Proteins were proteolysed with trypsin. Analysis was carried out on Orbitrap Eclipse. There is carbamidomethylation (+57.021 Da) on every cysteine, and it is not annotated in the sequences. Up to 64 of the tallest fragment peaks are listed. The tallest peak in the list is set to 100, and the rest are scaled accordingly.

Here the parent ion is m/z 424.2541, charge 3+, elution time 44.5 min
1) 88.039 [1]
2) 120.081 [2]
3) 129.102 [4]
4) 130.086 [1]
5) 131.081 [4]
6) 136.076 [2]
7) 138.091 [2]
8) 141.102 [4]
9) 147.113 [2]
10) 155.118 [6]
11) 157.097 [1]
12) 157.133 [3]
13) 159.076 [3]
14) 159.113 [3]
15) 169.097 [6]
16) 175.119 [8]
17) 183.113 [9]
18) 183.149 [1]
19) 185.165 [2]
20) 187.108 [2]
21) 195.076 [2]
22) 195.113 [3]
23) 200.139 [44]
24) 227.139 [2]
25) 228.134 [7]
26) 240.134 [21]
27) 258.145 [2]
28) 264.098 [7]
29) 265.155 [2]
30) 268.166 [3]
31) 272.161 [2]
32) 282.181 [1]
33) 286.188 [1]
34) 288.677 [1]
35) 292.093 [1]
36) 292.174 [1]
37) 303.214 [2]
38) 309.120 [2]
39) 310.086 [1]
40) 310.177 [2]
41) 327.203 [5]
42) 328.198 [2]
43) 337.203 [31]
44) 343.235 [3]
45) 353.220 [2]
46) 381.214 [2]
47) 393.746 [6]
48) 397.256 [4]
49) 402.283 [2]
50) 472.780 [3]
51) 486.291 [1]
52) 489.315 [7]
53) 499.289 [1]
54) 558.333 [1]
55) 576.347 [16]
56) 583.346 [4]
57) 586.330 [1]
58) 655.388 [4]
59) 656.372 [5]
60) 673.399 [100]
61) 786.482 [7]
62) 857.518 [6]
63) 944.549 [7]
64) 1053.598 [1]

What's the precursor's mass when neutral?
Subtract 1.00728 from the m/z and multiply the result by 3: 1269.740 Da.

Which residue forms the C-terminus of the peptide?
Arginine [R].

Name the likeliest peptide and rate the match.
* NLVSALPSSVKR (0.99)

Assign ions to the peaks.
y6 = 673.40; a2 = 200.14; y6^2 = 337.20; int VSA-H2O = 240.13; y5 = 576.35; y1 = 175.12; y7 = 786.48; y9 = 944.55; b2 = 228.13; y4 = 489.32; y8 = 857.52; y7^2 = 393.75; int VS-H2O = 169.10; b3 = 327.20; y6-NH3 = 656.37; y6-H2O = 655.39; int SA-CO = 131.08; int SA = 159.08; y9^2 = 472.78; int VS-CO = 159.11; int SAL = 272.16; int VSA = 258.15; int VS = 187.11; b3-NH3 = 310.18; y2 = 303.21; y3 = 402.28; y6-H2O^2 = 328.20; int PSSVK = 499.29; int ALP = 282.18; y5^2 = 288.68; y2-NH3 = 286.19; y5-H2O = 558.33

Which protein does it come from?
NAD(P)-binding domain-containing protein (KIW84_022209, A0A9D4YBX7, Pisum sativum), residues 180 to 191.

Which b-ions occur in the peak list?
b2 and b3.

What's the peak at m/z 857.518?
Identity of m/z 857.518: y8 - the last 8 residues (ALPSSVKR), charge 1+.